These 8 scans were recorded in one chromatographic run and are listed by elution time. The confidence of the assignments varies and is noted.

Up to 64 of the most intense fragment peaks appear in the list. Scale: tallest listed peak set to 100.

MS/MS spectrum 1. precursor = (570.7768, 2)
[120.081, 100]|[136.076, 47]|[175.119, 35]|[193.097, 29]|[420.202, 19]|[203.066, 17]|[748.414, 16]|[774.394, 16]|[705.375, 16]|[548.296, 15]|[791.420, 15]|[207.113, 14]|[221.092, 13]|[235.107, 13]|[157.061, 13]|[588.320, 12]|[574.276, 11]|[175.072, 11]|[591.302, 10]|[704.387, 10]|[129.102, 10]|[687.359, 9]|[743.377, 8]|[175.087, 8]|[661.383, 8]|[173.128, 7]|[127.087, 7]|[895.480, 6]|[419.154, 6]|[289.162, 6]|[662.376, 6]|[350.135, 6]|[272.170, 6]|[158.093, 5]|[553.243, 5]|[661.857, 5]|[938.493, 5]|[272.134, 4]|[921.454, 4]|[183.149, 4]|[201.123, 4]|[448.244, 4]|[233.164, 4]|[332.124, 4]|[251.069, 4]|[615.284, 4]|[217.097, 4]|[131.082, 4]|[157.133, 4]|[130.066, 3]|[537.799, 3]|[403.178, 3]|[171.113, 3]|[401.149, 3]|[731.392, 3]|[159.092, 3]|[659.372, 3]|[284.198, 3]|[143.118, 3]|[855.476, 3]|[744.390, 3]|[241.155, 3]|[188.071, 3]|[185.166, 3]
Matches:
- SDFSLK(+43.01)MNR (90%)
Elemental formula: C47H77N15O16S
Intensity explained: 53%
Protein match: Uncharacterized protein (PTSG_10906, F2URC4)
Species: Salpingoeca rosetta
Neutral mass: 1139.539 Da
Annotation:
[120.081, 100] imm(F)|[136.076, 47] ?|[175.119, 35] y1|[193.097, 29] ?|[420.202, 19] y3|[203.066, 17] b2|[748.414, 16] ?|[774.394, 16] y6-NH3|[705.375, 16] ?|[548.296, 15] ?|[791.420, 15] y6|[207.113, 14] int(FS-CO)|[221.092, 13] ?|[235.107, 13] int(FS)|[157.061, 13] ?|[588.320, 12] ?|[574.276, 11] y4-NH3|[175.072, 11] a2|[591.302, 10] y4|[704.387, 10] y5|[129.102, 10] ?|[687.359, 9] y5-NH3|[743.377, 8] ?|[175.087, 8] ?|[661.383, 8] ?|[173.128, 7] int(SL-CO)|[127.087, 7] ?|[895.480, 6] ?|[419.154, 6] b4-H2O|[289.162, 6] y2|[662.376, 6] ?|[350.135, 6] b3|[272.170, 6] ?|[158.093, 5] y1-NH3|[553.243, 5] ?|[661.857, 5] ?|[938.493, 5] y7|[272.134, 4] y2-NH3|[921.454, 4] y7-NH3|[183.149, 4] ?|[201.123, 4] int(SL)|[448.244, 4] ?|[233.164, 4] ?|[332.124, 4] b3-H2O|[251.069, 4] ?|[615.284, 4] ?|[217.097, 4] int(FS-H2O)|[131.082, 4] ?|[157.133, 4] ?|[130.066, 3] ?|[537.799, 3] ?|[403.178, 3] y3-NH3|[171.113, 3] ?|[401.149, 3] ?|[731.392, 3] ?|[159.092, 3] ?|[659.372, 3] ?|[284.198, 3] ?|[143.118, 3] ?|[855.476, 3] ?|[744.390, 3] ?|[241.155, 3] ?|[188.071, 3] ?|[185.166, 3] ?

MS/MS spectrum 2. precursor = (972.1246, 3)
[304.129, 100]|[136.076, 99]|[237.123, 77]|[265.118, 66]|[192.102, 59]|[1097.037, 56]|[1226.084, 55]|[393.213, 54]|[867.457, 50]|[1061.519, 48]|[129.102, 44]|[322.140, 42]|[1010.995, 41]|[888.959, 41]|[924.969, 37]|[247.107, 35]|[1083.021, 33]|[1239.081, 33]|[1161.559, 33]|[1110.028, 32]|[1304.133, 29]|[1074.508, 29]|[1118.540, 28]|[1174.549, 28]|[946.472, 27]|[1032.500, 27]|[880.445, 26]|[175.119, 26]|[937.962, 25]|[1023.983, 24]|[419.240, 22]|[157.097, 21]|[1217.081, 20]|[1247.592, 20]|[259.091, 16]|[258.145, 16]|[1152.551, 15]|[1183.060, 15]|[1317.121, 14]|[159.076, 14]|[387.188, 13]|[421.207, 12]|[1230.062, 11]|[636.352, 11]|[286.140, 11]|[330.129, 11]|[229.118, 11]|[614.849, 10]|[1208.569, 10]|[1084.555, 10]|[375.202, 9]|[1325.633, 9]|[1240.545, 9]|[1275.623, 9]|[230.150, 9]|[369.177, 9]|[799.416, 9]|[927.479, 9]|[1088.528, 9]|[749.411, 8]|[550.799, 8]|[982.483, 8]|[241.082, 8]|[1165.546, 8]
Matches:
- YTGVEEATGDDYNVEK(+43.01)GVQSGPRPFR (30%)
Neutral mass: 2913.352 Da
Annotation:
[304.129, 100] b3-H2O|[136.076, 99] imm(Y)|[237.123, 77] a2|[265.118, 66] b2|[192.102, 59] ?|[1097.037, 56] ?|[1226.084, 55] ?|[393.213, 54] a4|[867.457, 50] ?|[1061.519, 48] ?|[129.102, 44] int(GV-CO)|[322.140, 42] b3|[1010.995, 41] ?|[888.959, 41] y15^2+|[924.969, 37] ?|[247.107, 35] b2-H2O|[1083.021, 33] y19^2+|[1239.081, 33] ?|[1161.559, 33] ?|[1110.028, 32] y20-NH3^2+|[1304.133, 29] ?|[1074.508, 29] y19-NH3^2+|[1118.540, 28] y20^2+|[1174.549, 28] y21-NH3^2+|[946.472, 27] y16^2+|[1032.500, 27] y18^2+|[880.445, 26] y15-NH3^2+|[175.119, 26] y1|[937.962, 25] y16-NH3^2+|[1023.983, 24] y18-NH3^2+|[419.240, 22] y3|[157.097, 21] int(GV)|[1217.081, 20] ?|[1247.592, 20] y22^2+|[259.091, 16] int(EE)|[258.145, 16] int(TGV)|[1152.551, 15] ?|[1183.060, 15] y21^2+|[1317.121, 14] y24-NH3^2+|[159.076, 14] int(TG)|[387.188, 13] int(TGVE)|[421.207, 12] b4|[1230.062, 11] ?|[636.352, 11] y11^2+|[286.140, 11] int(GVE)|[330.129, 11] int(EEA)|[229.118, 11] int(VE)|[614.849, 10] ?|[1208.569, 10] ?|[1084.555, 10] ?|[375.202, 9] ?|[1325.633, 9] y24^2+|[1240.545, 9] ?|[1275.623, 9] ?|[230.150, 9] ?|[369.177, 9] ?|[799.416, 9] y7-NH3|[927.479, 9] y8-NH3|[1088.528, 9] ?|[749.411, 8] ?|[550.799, 8] y10^2+|[982.483, 8] ?|[241.082, 8] int(EE-H2O)|[1165.546, 8] ?

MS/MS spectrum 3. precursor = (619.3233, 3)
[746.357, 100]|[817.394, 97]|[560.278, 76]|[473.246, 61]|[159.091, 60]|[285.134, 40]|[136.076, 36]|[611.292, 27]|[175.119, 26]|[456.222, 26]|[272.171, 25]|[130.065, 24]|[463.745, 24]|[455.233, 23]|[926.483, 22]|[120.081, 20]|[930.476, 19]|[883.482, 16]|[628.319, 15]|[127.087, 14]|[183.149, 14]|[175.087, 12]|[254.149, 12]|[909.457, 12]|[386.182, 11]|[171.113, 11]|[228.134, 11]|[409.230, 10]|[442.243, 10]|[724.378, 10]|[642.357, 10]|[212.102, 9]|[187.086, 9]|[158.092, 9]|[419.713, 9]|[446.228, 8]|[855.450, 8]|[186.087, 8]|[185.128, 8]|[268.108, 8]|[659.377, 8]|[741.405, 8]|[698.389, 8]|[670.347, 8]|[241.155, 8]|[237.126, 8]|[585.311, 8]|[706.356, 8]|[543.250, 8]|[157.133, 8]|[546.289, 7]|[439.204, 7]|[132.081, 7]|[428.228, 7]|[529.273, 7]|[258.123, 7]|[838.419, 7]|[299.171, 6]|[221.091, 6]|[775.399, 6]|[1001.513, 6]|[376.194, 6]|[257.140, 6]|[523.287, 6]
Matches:
- FHTAK(+43.01)INALAWSPNSR (90%)
Elemental formula: C83H126N26O23
Intensity explained: 74%
Protein match: Uncharacterized protein (PTSG_10906, F2URC4)
Species: Salpingoeca rosetta
Neutral mass: 1854.948 Da
Annotation:
[746.357, 100] y6|[817.394, 97] y7|[560.278, 76] y5|[473.246, 61] y4|[159.091, 60] imm(W)|[285.134, 40] b2|[136.076, 36] ?|[611.292, 27] b5-NH3|[175.119, 26] y1|[456.222, 26] y4-NH3|[272.171, 25] ?|[130.065, 24] ?|[463.745, 24] b8^2+|[455.233, 23] y4-H2O|[926.483, 22] b8|[120.081, 20] imm(F)|[930.476, 19] y8|[883.482, 16] ?|[628.319, 15] b5|[127.087, 14] ?|[183.149, 14] ?|[175.087, 12] ?|[254.149, 12] ?|[909.457, 12] b8-NH3|[386.182, 11] b3|[171.113, 11] ?|[228.134, 11] int(IN)|[409.230, 10] ?|[442.243, 10] int(ALAW)|[724.378, 10] b6-NH3|[642.357, 10] ?|[212.102, 9] int(PN)|[187.086, 9] ?|[158.092, 9] y1-NH3|[419.713, 9] b7-NH3^2+|[446.228, 8] ?|[855.450, 8] b7|[186.087, 8] int(NA)|[185.128, 8] int(AL)|[268.108, 8] ?|[659.377, 8] ?|[741.405, 8] b6|[698.389, 8] ?|[670.347, 8] ?|[241.155, 8] ?|[237.126, 8] y4^2+|[585.311, 8] ?|[706.356, 8] ?|[543.250, 8] y5-NH3|[157.133, 8] int(AL-CO)|[546.289, 7] ?|[439.204, 7] b4-H2O|[132.081, 7] ?|[428.228, 7] b7^2+|[529.273, 7] ?|[258.123, 7] int(AW)|[838.419, 7] b7-NH3|[299.171, 6] int(INA)|[221.091, 6] ?|[775.399, 6] ?|[1001.513, 6] y9|[376.194, 6] y3|[257.140, 6] a2|[523.287, 6] ?

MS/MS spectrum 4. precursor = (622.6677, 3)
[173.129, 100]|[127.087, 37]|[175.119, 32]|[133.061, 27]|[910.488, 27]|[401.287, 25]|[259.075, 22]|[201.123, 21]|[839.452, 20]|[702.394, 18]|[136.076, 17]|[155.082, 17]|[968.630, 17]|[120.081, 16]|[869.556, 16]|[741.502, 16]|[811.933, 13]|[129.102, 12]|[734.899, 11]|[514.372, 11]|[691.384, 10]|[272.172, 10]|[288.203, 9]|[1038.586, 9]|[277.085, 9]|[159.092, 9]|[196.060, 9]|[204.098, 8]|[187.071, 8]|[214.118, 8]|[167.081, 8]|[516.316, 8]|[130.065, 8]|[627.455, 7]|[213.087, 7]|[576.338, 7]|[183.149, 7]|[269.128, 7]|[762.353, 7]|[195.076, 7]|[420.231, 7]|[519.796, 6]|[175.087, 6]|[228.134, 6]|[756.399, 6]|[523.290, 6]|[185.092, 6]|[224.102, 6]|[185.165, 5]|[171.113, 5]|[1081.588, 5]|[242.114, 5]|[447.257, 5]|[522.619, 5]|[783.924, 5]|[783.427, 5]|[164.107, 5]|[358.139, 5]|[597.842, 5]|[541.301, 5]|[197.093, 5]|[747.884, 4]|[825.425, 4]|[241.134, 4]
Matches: not identified
Neutral mass: 1864.981 Da

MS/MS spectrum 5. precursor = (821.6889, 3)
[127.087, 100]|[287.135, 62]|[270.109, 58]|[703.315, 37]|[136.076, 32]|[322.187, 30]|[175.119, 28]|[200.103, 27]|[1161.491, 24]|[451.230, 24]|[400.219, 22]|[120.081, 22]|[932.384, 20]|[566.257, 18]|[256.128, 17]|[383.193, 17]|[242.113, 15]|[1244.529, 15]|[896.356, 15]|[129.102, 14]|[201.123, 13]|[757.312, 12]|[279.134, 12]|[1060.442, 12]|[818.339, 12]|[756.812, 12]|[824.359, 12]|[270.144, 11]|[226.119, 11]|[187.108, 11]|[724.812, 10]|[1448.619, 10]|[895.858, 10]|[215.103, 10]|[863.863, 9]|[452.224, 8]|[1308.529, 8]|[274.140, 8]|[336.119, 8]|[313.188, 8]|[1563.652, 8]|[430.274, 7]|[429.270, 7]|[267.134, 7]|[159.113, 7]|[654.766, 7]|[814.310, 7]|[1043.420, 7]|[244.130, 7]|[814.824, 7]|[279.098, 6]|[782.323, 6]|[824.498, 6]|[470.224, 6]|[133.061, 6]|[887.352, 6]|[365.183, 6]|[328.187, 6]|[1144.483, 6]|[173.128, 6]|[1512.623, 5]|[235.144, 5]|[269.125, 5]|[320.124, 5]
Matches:
- DK(+43.01)LSSVYDGFM(+15.99)TQNDHDEFR (70%)
- (+43.01)-DKLSSVYDGFM(+15.99)TQNDHDEFR (20%)
Protein match: HS24/P52 protein (PTSG_04156, F2U6R9)
Species: Salpingoeca rosetta
Neutral mass: 2462.045 Da
Annotation (first sequence):
[127.087, 100] ?|[287.135, 62] b2|[270.109, 58] b2-NH3|[703.315, 37] y5|[136.076, 32] imm(Y)|[322.187, 30] y2|[175.119, 28] y1|[200.103, 27] ?|[1161.491, 24] y9|[451.230, 24] y3|[400.219, 22] b3|[120.081, 22] imm(F)|[932.384, 20] y7|[566.257, 18] y4|[256.128, 17] int(SSV-H2O)|[383.193, 17] b3-NH3|[242.113, 15] ?|[1244.529, 15] y10-CH4SO|[896.356, 15] y14^2+ M+1|[129.102, 14] ?|[201.123, 13] int(LS)|[757.312, 12] y12^2+ M+1|[279.134, 12] b5-NH3^2+|[1060.442, 12] y8|[818.339, 12] y6|[756.812, 12] y12^2+|[824.359, 12] ?|[270.144, 11] ?|[226.119, 11] y3^2+|[187.108, 11] int(SV)|[724.812, 10] y12-CH4SO^2+|[1448.619, 10] y12-CH4SO|[895.858, 10] y14^2+|[215.103, 10] ?|[863.863, 9] y14-CH4SO^2+|[452.224, 8] ?|[1308.529, 8] y10|[274.140, 8] int(SSV)|[336.119, 8] int(YDG)|[313.188, 8] ?|[1563.652, 8] y13-CH4SO|[430.274, 7] ?|[429.270, 7] ?|[267.134, 7] ?|[159.113, 7] int(SV-CO)|[654.766, 7] y10^2+|[814.310, 7] ?|[1043.420, 7] y8-NH3|[244.130, 7] b4^2+|[814.824, 7] ?|[279.098, 6] int(YD)|[782.323, 6] ?|[824.498, 6] ?|[470.224, 6] b4-NH3|[133.061, 6] ?|[887.352, 6] y14-NH3^2+|[365.183, 6] ?|[328.187, 6] ?|[1144.483, 6] ?|[173.128, 6] int(LS-CO)|[1512.623, 5] y12|[235.144, 5] ?|[269.125, 5] b2-H2O|[320.124, 5] int(DGF)

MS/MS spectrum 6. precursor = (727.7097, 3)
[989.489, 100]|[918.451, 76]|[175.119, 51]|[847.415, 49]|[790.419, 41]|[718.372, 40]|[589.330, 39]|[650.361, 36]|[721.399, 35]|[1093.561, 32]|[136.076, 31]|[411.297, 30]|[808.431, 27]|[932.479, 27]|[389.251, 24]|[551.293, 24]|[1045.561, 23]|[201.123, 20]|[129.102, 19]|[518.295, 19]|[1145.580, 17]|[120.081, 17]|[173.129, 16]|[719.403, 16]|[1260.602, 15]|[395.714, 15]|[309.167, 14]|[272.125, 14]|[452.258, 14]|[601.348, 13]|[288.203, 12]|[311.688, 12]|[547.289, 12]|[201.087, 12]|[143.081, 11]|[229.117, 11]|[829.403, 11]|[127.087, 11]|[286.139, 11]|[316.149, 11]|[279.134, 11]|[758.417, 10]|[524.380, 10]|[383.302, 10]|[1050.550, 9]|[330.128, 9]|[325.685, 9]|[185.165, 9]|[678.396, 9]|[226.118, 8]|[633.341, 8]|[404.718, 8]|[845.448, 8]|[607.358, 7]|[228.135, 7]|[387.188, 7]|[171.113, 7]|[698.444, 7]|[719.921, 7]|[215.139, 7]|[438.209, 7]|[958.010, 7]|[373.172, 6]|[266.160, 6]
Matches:
- HK(+43.01)ELVASIDGVAAEEAETLR (90%)
Elemental formula: C92H153N27O34
Intensity explained: 74%
Protein match: Uncharacterized protein (PTSG_09777, F2UP12)
Species: Salpingoeca rosetta
Neutral mass: 2180.107 Da
Annotation:
[989.489, 100] y9|[918.451, 76] y8|[175.119, 51] y1|[847.415, 49] y7|[790.419, 41] b7-H2O|[718.372, 40] y6|[589.330, 39] y5|[650.361, 36] b5|[721.399, 35] b6|[1093.561, 32] b10|[136.076, 31] ?|[411.297, 30] ?|[808.431, 27] b7|[932.479, 27] ?|[389.251, 24] y3|[551.293, 24] b4|[1045.561, 23] ?|[201.123, 20] int(SI)|[129.102, 19] ?|[518.295, 19] y4|[1145.580, 17] y11|[120.081, 17] ?|[173.129, 16] int(SI-CO)|[719.403, 16] ?|[1260.602, 15] y12|[395.714, 15] b7-H2O^2+|[309.167, 14] b2|[272.125, 14] int(DGV)|[452.258, 14] b8-H2O^2+|[601.348, 13] ?|[288.203, 12] y2|[311.688, 12] ?|[547.289, 12] b10^2+|[201.087, 12] int(AE)|[143.081, 11] int(AA)|[229.117, 11] int(ID)|[829.403, 11] y7-H2O|[127.087, 11] ?|[286.139, 11] int(IDG)|[316.149, 11] int(SID)|[279.134, 11] ?|[758.417, 10] ?|[524.380, 10] ?|[383.302, 10] ?|[1050.550, 9] ?|[330.128, 9] int(AEE)|[325.685, 9] b5^2+|[185.165, 9] ?|[678.396, 9] ?|[226.118, 8] ?|[633.341, 8] b5-NH3|[404.718, 8] b7^2+|[845.448, 8] ?|[607.358, 7] ?|[228.135, 7] int(GVA)|[387.188, 7] int(ASID)|[171.113, 7] int(VA)|[698.444, 7] ?|[719.921, 7] ?|[215.139, 7] int(TL)|[438.209, 7] b3|[958.010, 7] ?|[373.172, 6] int(SIDG)|[266.160, 6] ?

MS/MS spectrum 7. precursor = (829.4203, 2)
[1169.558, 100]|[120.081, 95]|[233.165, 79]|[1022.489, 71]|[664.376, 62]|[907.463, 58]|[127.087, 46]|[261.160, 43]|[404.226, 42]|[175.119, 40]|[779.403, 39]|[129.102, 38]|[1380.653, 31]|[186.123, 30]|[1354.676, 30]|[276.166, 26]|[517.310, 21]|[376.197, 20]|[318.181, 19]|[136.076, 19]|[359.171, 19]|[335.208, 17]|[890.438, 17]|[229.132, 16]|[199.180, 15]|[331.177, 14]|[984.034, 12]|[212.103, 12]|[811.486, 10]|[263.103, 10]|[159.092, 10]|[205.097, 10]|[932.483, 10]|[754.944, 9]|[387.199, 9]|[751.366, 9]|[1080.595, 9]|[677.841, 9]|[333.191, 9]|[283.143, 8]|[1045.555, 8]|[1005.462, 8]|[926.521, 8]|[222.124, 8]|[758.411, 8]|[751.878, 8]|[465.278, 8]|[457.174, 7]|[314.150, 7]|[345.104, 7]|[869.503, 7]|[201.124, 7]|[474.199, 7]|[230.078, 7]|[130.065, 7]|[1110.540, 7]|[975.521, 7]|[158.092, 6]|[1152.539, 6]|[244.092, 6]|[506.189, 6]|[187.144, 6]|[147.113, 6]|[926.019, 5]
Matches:
- IFGK(+43.01)FDQDFIQTR (90%)
Elemental formula: C76H112N20O22
Intensity explained: 64%
Protein match: AGC/SGK protein kinase (PTSG_04602, F2U7W9)
Species: Salpingoeca rosetta
Neutral mass: 1656.826 Da
Annotation:
[1169.558, 100] y9|[120.081, 95] imm(F)|[233.165, 79] a2|[1022.489, 71] y8|[664.376, 62] y5|[907.463, 58] y7|[127.087, 46] ?|[261.160, 43] b2|[404.226, 42] y3|[175.119, 40] y1|[779.403, 39] y6|[129.102, 38] ?|[1380.653, 31] y11-NH3|[186.123, 30] ?|[1354.676, 30] ?|[276.166, 26] y2|[517.310, 21] y4|[376.197, 20] int(FGK(+43.01))|[318.181, 19] b3|[136.076, 19] ?|[359.171, 19] ?|[335.208, 17] ?|[890.438, 17] y7-NH3|[229.132, 16] int(GK(+43.01))|[199.180, 15] ?|[331.177, 14] ?|[984.034, 12] ?|[212.103, 12] ?|[811.486, 10] ?|[263.103, 10] int(FD)|[159.092, 10] ?|[205.097, 10] int(FG)|[932.483, 10] ?|[754.944, 9] ?|[387.199, 9] y3-NH3|[751.366, 9] ?|[1080.595, 9] ?|[677.841, 9] ?|[333.191, 9] ?|[283.143, 8] ?|[1045.555, 8] ?|[1005.462, 8] y8-NH3|[926.521, 8] ?|[222.124, 8] ?|[758.411, 8] ?|[751.878, 8] ?|[465.278, 8] ?|[457.174, 7] ?|[314.150, 7] ?|[345.104, 7] ?|[869.503, 7] ?|[201.124, 7] ?|[474.199, 7] ?|[230.078, 7] ?|[130.065, 7] ?|[1110.540, 7] ?|[975.521, 7] ?|[158.092, 6] y1-NH3|[1152.539, 6] y9-NH3|[244.092, 6] int(DQ)|[506.189, 6] int(FDQD)|[187.144, 6] ?|[147.113, 6] ?|[926.019, 5] ?

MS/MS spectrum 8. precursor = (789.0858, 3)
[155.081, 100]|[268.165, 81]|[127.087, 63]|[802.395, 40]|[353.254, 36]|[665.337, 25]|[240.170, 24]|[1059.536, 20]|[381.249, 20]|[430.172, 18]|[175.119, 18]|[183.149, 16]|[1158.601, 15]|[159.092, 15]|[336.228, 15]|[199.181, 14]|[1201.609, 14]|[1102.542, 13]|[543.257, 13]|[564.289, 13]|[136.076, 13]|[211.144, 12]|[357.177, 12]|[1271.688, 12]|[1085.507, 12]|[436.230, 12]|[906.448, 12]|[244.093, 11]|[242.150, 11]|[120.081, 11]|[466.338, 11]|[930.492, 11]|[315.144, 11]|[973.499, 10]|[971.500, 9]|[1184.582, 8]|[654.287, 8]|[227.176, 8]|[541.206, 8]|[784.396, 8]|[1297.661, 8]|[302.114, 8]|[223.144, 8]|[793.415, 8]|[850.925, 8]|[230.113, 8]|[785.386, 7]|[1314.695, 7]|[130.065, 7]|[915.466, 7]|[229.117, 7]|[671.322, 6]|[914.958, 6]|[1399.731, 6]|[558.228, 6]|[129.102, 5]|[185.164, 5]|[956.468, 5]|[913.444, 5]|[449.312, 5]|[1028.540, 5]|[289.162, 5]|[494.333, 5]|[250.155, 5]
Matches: unassigned
Neutral mass: 2364.236 Da

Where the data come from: Peptides were produced with trypsin as the protease.